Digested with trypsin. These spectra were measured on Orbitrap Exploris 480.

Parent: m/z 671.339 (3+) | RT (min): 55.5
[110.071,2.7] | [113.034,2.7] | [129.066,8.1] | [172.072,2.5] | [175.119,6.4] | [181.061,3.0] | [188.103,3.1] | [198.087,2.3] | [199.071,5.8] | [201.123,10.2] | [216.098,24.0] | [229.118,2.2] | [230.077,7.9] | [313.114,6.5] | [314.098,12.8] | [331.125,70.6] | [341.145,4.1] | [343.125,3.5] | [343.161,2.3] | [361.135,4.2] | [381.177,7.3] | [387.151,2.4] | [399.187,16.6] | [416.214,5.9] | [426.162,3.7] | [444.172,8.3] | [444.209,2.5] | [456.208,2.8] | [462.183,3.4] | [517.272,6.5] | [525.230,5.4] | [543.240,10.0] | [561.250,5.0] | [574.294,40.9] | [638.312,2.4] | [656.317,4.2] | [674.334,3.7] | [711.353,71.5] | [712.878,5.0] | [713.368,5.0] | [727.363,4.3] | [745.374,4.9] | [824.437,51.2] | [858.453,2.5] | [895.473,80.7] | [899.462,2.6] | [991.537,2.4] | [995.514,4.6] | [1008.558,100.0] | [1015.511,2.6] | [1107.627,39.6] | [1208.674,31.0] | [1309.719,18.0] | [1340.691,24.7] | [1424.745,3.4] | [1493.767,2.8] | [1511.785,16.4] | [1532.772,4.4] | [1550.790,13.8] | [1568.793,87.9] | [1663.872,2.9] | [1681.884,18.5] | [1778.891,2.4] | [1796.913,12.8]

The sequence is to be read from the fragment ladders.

Precursor at m/z 671.339 and 3+, hence neutral mass 2010.995 Da.

The y ions, taken from the C-terminus, build up from water plus a proton (19.018):
y1 175.119: +156.101 = R
y ion 517.272: +342.153 = an unread stretch
y ion 574.294: +57.022 = G
y ion 711.353: +137.059 = H
y ion 824.437: +113.084 = L/I
y ion 895.473: +71.036 = A
y ion 1008.558: +113.085 = L/I
y ion 1107.627: +99.069 = V
y ion 1208.674: +101.047 = T
y ion 1309.719: +101.045 = T
y ion 1424.745: +115.026 = D
y ion 1511.785: +87.040 = S
y ion 1568.793: +57.008 = G
y ion 1681.884: +113.091 = L/I
y ion 1796.913: +115.029 = D
Between the last y ion and the whole peptide (MH+): 215.09 = a mass that would fit N + T, or Q + S

b fragments, read from the N-terminus, starting with one proton (1.007):
b2 216.098: +215.091 = a mass that would fit N + T, or Q + S
b3 331.125: +115.027 = D
b4 444.209: +113.084 = L/I

Result: [gap 215.091]DLGSDTTVLALHG[gap 342.153]R, incomplete where a mass is shown. L stands for leucine or isoleucine, which have the same mass.

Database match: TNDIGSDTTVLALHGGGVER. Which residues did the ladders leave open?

215.091 = TN (calculated 215.091)
342.153 = GGVE (calculated 342.154)
Calculated mass 2010.997 Da; observed 2010.995 Da.

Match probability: 99%
Fragment matches:
mz,ion
110.07,Imm-H
172.07,internal GGG
175.12,y1
188.10,a2
198.09,b2-H2O
199.07,b2-NH3
201.12,internal TV
216.10,b2
229.12,internal DI
230.08,internal ND
313.11,b3-H2O
314.10,b3-NH3
331.13,b3
343.16,internal NDI
361.14,internal GSDT
416.21,a4
444.21,b4
517.27,y5
574.29,y6
711.35,y7
712.88,y14^2
824.44,y8
895.47,y9
991.54,y10-NH3
1008.56,y10
1107.63,y11
1208.67,y12
1309.72,y13
1424.75,y14
1493.77,y15-H2O
1511.79,y15
1550.79,y16-H2O
1568.79,y16
1663.87,y17-H2O
1681.88,y17
1778.89,y18-H2O
1796.91,y18